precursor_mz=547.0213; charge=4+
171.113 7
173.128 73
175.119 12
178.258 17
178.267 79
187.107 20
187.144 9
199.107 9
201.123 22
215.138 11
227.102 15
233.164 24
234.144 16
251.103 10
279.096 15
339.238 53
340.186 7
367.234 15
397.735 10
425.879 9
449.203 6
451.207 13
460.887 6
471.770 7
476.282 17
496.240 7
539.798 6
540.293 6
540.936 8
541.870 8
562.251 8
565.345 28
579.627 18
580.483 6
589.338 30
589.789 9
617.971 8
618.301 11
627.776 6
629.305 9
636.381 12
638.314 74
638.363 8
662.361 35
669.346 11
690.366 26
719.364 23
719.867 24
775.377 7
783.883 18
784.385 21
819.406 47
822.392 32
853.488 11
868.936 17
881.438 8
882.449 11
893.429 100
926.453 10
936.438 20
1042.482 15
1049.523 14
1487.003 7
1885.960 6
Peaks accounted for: 175.119 (y1 +R), 397.735 (y7 2+), 539.798 (y9 2+ +HF), 719.364 (y12 2+ +TEE), 783.883 (y13 2+ +E), 819.406 (y14 2+ +A), 868.936 (y15 2+ +V), 579.627 (y15 3+), 926.453 (y16 2+ +D), 617.971 (y16 3+), 171.113 (b2 +GL), 449.203 (b4 +YD), 775.377 (y13-NH3 2+), 618.301 (y16 3+ M+1), 719.867 (y12 2+ M+1), 784.385 (y13 2+ M+1)
Top hit: GLYDVAETEEHFPAPTRPR 99%
PTMs: none
Molecular formula: C97H145N27O31
Mass error: -1.8 ppm
Backbone bonds with an ion: 9 of 18
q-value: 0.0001
Precursor neutral mass: 2184.056 Da
Order not fixed by the main ion series: G1-L2, T8-E10, H11-F12, P13-P18

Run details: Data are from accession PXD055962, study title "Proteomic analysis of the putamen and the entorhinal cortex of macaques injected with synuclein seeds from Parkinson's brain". Conditions of this sample: organism: Papio (baboon). Enzyme: trypsin. Acquisition details: instrument Orbitrap Fusion Lumos, fragmentation HCD.